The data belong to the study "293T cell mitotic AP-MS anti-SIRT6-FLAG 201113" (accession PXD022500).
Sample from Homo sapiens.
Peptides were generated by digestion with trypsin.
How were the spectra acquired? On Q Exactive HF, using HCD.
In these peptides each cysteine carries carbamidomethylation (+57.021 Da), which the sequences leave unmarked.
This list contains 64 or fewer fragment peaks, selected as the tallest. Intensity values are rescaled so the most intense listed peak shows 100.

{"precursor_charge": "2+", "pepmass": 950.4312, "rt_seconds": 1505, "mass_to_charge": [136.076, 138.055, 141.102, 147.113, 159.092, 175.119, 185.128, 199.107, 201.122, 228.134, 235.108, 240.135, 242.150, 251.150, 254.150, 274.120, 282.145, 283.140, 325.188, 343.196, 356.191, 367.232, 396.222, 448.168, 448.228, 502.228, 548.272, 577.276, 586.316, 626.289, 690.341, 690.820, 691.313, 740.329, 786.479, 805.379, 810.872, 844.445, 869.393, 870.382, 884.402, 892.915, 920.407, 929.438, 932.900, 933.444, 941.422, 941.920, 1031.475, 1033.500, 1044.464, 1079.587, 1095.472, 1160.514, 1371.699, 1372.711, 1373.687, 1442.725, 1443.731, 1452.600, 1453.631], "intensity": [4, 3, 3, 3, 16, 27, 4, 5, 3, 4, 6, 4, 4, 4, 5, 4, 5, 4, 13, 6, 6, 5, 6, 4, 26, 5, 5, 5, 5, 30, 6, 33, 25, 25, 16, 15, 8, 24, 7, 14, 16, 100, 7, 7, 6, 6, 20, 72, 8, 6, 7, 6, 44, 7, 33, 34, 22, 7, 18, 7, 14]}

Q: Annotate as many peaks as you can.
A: y1 at 175.119, y3 at 448.228, y4 at 577.276, y5 at 740.329, y8 at 1095.472, y9(2+) at 626.289, y10(2+) at 690.820, y13(2+) at 892.915, b6 at 805.379, b8 at 1031.475, b9 at 1160.514, b11 at 1452.600, y12-NH3(2+) at 810.872, y13-NH3(2+) at 884.402, b4-H2O at 502.228, a2 at 235.108, p-H2O(2+) at 941.422, p-NH3(2+) at 941.920, int. SW at 274.120, imm. Y at 136.076, imm. W at 159.092

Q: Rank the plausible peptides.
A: DFKEERPEEYESWR
Certainty: 0.99

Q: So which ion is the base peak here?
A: m/z 892.915 is labelled y13(2+), which refers to the last 13 residues (FKEERPEEYESWR), charge 2+.